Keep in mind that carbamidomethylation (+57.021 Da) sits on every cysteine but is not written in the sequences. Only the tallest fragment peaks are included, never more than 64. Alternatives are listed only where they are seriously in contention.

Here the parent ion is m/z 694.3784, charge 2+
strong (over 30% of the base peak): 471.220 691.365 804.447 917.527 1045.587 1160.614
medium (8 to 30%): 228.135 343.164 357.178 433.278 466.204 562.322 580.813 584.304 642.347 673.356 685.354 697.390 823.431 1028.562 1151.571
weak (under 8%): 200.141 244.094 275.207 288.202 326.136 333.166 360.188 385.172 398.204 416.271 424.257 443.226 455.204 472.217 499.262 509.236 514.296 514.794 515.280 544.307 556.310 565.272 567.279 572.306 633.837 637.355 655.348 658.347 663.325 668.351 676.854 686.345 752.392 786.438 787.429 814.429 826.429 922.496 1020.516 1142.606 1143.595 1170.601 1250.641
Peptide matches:
1. NIDQIIEEGTKK: very strong
Theoretical neutral mass: 1386.7355 Da; Mass error: +4.9 ppm; Intensity explained: 73%; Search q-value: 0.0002; Precursor neutral mass: 1386.742 Da; Residues whose order the peaks leave open: G9-T10
Identified fragments: y2 +KK (275.207), y4 +GT (433.278), y5 +E (562.322), y6 +E (691.365), y7 +I (804.447), y8 +I (917.527), y9 +Q (1045.587), y10 +D (1160.614), y10++ (580.813), y11++ +I (637.355), b2 +NI (228.135), b3 +D (343.164), b4 +Q (471.220), b5 +I (584.304), b6 +I (697.390), b7 +E (826.429), y5-H2O (544.307), y6-H2O (673.356), y7-H2O (786.438), y7-NH3 (787.429), y9-NH3 (1028.562), y9-H2O++ (514.296), y10-H2O (1142.606), y10-NH3 (1143.595), y10-NH3++ (572.306), b3-NH3 (326.136), b5-NH3 (567.279), a2 (200.141), a4 (443.226), a5 (556.310), internal-DQ (244.094), internal-IDQ (357.178)

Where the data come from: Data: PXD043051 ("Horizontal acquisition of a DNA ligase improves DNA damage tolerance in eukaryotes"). Sample source (organism): Adineta vaga. The sample was digested using trypsin. The instrument in this experiment was timsTOF Pro.